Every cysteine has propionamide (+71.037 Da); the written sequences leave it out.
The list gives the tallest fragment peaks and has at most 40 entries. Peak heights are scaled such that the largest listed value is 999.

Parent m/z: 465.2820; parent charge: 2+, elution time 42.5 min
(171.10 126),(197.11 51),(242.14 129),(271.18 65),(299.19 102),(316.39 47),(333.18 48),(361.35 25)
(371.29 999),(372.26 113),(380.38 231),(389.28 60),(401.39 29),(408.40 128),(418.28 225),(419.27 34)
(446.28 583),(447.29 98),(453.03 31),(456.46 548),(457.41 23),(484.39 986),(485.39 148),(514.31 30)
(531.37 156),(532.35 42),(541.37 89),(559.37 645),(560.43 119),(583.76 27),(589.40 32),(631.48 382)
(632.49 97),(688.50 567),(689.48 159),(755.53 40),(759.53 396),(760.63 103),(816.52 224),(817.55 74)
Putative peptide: LGAGFIPVR
Conf.: 0.99
Alternatives: none close
PTMs: none
Intensity explained: 93%
Bond coverage: 7 of 8
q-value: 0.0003
Precursor neutral mass: 928.549 Da
Stretches of unproven order: P7-V8
Labelled peaks: 371.29 (y3), 484.39 (y4), 559.37 (b6), 446.28 (b5), 688.50 (y6), 456.46 (precursor-H2O++), 759.53 (y7), 631.48 (y5), 380.38 (y7++), 418.28 (a5), 816.52 (y8), 689.48 (y6 iso1), 531.37 (a6), 485.39 (y4 iso1), 242.14 (b3), 171.10 (b2), 560.43 (b6 iso1), 372.26 (y3 iso1), 760.63 (y7 iso1), 299.19 (b4), 447.29 (b5 iso1), 632.49 (y5 iso1), 541.37 (b6-H2O), 817.55 (y8 iso1), 271.18 (a4), 316.39 (y5++), 755.53 (b8)

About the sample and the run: Recorded for this sample: run type: fraction series; organism: Methanosaeta and Candidatus Velamenicoccus archaeovorus (enrichment culture); material: cells; medium: methanogenic medium with limonene as carbon source; fraction: gel slice 10. The protease here was trypsin. Acquisition details: instrument LTQ Orbitrap Velos, fragmentation CID. The fragment scans are low resolution (about ±0.5 m/z).